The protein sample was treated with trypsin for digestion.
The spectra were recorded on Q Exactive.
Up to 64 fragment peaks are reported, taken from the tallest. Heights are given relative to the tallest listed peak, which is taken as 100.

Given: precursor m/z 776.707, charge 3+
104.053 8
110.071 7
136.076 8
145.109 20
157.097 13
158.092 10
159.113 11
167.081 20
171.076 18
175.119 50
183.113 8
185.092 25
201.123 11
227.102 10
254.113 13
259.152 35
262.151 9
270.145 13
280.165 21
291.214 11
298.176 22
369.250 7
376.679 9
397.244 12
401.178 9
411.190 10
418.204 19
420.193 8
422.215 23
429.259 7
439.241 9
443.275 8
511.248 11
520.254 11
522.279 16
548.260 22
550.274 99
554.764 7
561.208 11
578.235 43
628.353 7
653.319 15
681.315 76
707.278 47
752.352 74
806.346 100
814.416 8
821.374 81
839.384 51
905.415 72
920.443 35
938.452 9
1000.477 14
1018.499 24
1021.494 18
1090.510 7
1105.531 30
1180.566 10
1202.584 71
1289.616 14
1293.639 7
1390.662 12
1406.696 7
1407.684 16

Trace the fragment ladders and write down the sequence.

A precursor at m/z 776.707 with charge 3+ means a neutral mass of 2327.099 Da.

The y series goes from the C-terminus, and its starting value is water plus a proton (19.018):
y1 175.119: +156.101 = R
y 418.204: +243.085 = a gap (could be D + Q, or E + N, or G + W, in either order)
y 578.235: +160.031 = C(+57.02)
y 707.278: +129.043 = E
y 806.346: +99.068 = V
y 905.415: +99.069 = V
y 1018.499: +113.084 = L/I
y 1105.531: +87.032 = S
y 1202.584: +97.053 = P
y 1289.616: +87.032 = S
y 1390.662: +101.046 = T
Gap between the last y ion and the whole peptide (MH+): 937.44 = a gap, left open

b series read N-terminus first; origin at a proton (1.007):
b1 259.152: +258.145 = N with the terminal +144.10
b2 422.215: +163.063 = Y
b3 550.274: +128.059 = Q
b4 681.315: +131.041 = M
b5 752.352: +71.037 = A
b6 839.384: +87.032 = S
b7 938.452: +99.068 = V

The steps fix [+144.1021]-NYQMASVTSPSLVVEC[+57.0215]<243.085>R, where a mass stands for residues that they leave open. L = Leu or Ile.

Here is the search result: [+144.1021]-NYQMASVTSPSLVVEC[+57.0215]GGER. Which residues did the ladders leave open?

GGE weighs 243.086, for the gap of 243.085.
Calculated mass 2327.101 Da; observed 2327.099 Da.

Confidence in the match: high, 99%
Annotation: 806.346 y7; 550.274 b3; 821.374 b6-18; 681.315 b4; 752.352 b5; 905.415 y8; 1202.584 y11; 839.384 b6; 175.119 y1; 707.278 y6; 578.235 y5; 920.443 b7-18; 259.152 b1; 1105.531 y10; 185.092 int. SP; 1018.499 y9; 422.215 b2; 298.176 int. PSL; 280.165 int. PSL-18; 167.081 int. SP-18; 145.109 tag ion; 418.204 y4; 1021.494 b8-18; 522.279 a3; 653.319 a4; 1289.616 y12; 157.097 int. SP-28; 1390.662 y13; 397.244 int. PSLV; 201.123 int. VT; 561.208 y5-17; 158.092 y1-17; 401.178 y4-17; 938.452 b7; 136.076 imm(Y); 104.053 imm(M); 183.113 int. VT-18